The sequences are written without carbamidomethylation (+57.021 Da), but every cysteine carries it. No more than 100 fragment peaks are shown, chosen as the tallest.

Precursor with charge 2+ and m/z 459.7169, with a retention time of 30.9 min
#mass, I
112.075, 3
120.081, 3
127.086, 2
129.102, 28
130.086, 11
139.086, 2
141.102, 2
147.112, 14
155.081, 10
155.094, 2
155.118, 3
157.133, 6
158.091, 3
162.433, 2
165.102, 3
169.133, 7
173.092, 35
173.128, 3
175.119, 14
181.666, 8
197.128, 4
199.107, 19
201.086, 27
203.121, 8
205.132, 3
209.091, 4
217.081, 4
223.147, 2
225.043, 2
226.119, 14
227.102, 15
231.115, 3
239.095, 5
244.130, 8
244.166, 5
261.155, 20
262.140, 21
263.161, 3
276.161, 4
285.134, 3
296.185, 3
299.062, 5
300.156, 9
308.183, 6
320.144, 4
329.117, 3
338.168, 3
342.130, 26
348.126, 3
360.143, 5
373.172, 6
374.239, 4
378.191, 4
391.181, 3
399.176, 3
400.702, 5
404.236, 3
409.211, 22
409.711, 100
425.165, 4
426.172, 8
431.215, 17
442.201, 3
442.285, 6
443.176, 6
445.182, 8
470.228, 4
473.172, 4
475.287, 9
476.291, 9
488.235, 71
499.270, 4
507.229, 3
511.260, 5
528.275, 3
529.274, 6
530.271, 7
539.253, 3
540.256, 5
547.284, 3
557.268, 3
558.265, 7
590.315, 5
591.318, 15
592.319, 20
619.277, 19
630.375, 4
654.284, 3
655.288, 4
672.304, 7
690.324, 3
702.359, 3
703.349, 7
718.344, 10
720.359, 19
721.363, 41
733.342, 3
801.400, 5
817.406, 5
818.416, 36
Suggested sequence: AEVMPEDK
Certainty: 99%
Mods: none | Precursor error: +3.1 ppm | Explained intensity: 31% | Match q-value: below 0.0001 | Source protein: Manganese-exporting P-type ATPase (ctpC, P9WPT5) | Protein positions: 584-591 | Neutral mass: 917.419 Da
Matched peaks: 488.235 [y4]; 173.092 [a2]; 129.102 [y1-H2O]; 201.086 [b2]; 342.130 [int PED]; 262.140 [y2]; 619.277 [y5]; 147.112 [y1]; 130.086 [y1-NH3]; 718.344 [y6]; 300.156 [b3]; 244.130 [y2-H2O]; 373.172 [y3-H2O]; 470.228 [y4-H2O]; 473.172 [int MPED]; 391.181 [y3]

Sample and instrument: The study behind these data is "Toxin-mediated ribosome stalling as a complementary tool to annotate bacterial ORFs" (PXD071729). The sample derives from Mycobacterium tuberculosis H37Rv. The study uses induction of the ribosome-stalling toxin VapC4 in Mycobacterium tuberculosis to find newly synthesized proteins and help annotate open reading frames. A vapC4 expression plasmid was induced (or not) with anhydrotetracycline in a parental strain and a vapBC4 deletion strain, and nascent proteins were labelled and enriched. The enzyme used for digestion was trypsin. The mass spectrometer used for acquisition was Orbitrap Eclipse.